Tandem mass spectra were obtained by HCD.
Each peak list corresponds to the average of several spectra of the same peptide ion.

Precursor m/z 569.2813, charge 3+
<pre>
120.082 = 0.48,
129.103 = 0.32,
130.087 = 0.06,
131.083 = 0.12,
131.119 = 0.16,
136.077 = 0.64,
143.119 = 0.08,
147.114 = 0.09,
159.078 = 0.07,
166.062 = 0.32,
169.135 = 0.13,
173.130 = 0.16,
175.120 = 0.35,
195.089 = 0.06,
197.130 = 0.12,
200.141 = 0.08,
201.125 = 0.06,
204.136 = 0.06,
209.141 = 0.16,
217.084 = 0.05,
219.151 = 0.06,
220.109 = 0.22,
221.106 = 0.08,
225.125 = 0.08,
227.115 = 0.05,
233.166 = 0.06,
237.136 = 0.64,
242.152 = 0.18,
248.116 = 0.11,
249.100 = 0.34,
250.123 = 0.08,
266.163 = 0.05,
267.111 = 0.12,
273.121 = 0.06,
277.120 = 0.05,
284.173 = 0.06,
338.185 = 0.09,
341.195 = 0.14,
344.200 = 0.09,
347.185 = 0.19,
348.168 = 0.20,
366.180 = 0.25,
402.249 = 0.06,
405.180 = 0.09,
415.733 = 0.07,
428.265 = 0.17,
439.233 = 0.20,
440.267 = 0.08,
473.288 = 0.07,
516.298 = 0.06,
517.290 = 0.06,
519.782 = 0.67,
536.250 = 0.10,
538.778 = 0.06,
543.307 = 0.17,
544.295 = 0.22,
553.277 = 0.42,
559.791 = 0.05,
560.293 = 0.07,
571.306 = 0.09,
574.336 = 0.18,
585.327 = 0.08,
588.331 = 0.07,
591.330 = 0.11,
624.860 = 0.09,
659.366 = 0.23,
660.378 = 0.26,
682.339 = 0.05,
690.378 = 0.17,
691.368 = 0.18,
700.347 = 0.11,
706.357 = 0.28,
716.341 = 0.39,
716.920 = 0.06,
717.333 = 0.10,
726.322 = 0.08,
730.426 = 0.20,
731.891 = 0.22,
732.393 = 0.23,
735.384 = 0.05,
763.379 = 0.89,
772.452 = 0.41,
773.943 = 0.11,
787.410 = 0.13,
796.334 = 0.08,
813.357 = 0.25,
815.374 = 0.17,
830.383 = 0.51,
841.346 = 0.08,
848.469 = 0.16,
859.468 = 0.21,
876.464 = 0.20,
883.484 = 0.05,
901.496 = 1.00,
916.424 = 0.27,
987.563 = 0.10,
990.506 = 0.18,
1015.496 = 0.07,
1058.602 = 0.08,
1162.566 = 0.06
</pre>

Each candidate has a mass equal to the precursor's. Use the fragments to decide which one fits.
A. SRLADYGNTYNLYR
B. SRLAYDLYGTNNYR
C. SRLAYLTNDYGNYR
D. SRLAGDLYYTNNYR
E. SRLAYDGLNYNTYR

SRLAYDGLNYNTYR, option E. Match counts for b and y ions: 6 for A, 5 for B, 4 for C, 5 for D and 12 for E.

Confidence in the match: 0.99
Fragment ions: imm Y at 136.077 | y1 at 175.120 | b2-NH3 at 227.115 | y2 at 338.185 | b4 at 428.265 | y3 at 439.233 | y4-NH3 at 536.250 | y4 at 553.277 | b5 at 591.330 | b6 at 706.357 | y5 at 716.341 | y5 iso1 at 717.333 | a7 at 735.384 | b7 at 763.379 | y6-NH3 at 813.357 | y6 at 830.383 | a8 at 848.469 | b8 at 876.464 | b9 at 990.506